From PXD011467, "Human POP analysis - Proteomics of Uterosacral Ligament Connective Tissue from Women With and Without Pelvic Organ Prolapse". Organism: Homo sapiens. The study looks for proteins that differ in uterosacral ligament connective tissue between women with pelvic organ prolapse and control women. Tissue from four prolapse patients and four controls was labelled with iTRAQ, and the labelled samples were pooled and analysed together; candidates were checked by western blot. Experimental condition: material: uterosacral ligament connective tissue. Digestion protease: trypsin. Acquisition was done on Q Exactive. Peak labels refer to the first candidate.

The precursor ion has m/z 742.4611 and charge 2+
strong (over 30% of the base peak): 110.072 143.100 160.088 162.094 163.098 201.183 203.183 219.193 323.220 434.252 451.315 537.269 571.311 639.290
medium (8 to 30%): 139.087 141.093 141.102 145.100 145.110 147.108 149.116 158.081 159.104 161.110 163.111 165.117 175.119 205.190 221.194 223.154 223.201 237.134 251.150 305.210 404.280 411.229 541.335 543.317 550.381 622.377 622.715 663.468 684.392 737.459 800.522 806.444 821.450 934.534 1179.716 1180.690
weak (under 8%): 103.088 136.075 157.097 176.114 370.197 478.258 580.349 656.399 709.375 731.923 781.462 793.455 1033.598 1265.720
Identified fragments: y_1 +K[iTRAQ8plex] = 451.32, y_2 +V = 550.38, y_3 +I = 663.47, y_4 +H = 800.52, b_1 +[iTRAQ8plex]-E = 434.25, b_2 +H = 571.31, b_3 +L = 684.39, b_4 +H = 821.45, b_4++ = 411.23, b_5 +I = 934.53, b_6 +V = 1033.60, a_2 = 543.32, a_3 = 656.40, a_4 = 793.46, imm H = 110.07, tag ion = 305.21
Candidates, best first:
- [iTRAQ8plex]-EHLHIVK[iTRAQ8plex] (secure)
Modified residues: an iTRAQ 8-plex tag on the N-terminus and an iTRAQ 8-plex tag on K7
Monoisotopic mass: 1482.9132 Da
Error: -3.7 ppm
Species: Homo sapiens
Observed mass: 1482.908 Da